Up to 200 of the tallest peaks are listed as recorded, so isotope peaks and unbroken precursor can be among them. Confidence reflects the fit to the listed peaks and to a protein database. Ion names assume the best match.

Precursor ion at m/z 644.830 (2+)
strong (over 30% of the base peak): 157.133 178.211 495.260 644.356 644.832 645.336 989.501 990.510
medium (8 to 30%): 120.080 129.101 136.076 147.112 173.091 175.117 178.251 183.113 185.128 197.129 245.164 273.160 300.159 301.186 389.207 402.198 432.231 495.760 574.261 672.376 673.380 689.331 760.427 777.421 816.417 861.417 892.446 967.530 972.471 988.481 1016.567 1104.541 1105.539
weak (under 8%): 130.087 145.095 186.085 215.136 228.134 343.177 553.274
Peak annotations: no assignments
Candidates, best first: unknown
Precursor neutral mass: 1287.645 Da

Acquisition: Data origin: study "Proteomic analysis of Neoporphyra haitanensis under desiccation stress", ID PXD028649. Taxonomy: Pyropia haitanensis. Conditions of this sample: material: thalli; treatment: desiccation to 5% relative water content. Digestion: trypsin. Instrument used: Orbitrap Fusion Lumos. Fragmentation used: HCD.